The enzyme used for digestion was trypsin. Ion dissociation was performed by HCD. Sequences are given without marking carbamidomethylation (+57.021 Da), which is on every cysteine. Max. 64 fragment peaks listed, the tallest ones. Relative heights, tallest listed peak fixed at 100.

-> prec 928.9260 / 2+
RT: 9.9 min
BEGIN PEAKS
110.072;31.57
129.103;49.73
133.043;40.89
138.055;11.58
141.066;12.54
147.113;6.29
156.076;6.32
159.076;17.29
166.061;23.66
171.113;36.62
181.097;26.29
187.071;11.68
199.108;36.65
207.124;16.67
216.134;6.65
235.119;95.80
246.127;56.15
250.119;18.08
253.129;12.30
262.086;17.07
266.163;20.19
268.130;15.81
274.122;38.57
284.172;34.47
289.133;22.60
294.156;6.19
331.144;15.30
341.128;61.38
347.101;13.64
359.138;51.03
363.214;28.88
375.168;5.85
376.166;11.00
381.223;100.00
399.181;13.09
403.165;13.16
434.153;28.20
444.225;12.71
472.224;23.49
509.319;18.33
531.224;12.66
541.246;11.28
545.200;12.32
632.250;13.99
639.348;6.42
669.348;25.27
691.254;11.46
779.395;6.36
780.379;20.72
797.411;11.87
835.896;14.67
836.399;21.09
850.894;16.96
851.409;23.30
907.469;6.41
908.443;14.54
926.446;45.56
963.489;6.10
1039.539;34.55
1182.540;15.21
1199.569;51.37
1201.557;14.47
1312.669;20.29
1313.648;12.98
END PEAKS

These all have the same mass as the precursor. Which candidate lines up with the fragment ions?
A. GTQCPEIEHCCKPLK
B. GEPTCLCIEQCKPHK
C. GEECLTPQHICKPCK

The answer is GEPTCLCIEQCKPHK, option B. Matches (b and y ions) = 3 for A, 13 for B and 3 for C.

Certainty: secure, 99%
Fragment ions: immonium H at 110.072 | y1-H2O at 129.103 | immonium C(cam) at 133.043 | y1 at 147.113 | a2 at 159.076 | b2 at 187.071 | y2-H2O at 266.163 | y2 at 284.172 | PTC-H2O internal at 341.128 | PTC internal at 359.138 | y3-H2O at 363.214 | TCL internal at 375.168 | y3 at 381.223 | CIE internal at 403.165 | CLC internal at 434.153 | PTCL internal at 472.224 | y4 at 509.319 | CIEQ internal at 531.224 | b5 at 545.200 | PTCLC internal at 632.250 | y5 at 669.348 | y6-NH3 at 780.379 | y6 at 797.411 | y13^2 at 835.896 | y13^2 iso1 at 836.399 | y7-H2O at 908.443 | y7 at 926.446 | y8 at 1039.539 | y9-NH3 at 1182.540 | y9 at 1199.569 | y10 at 1312.669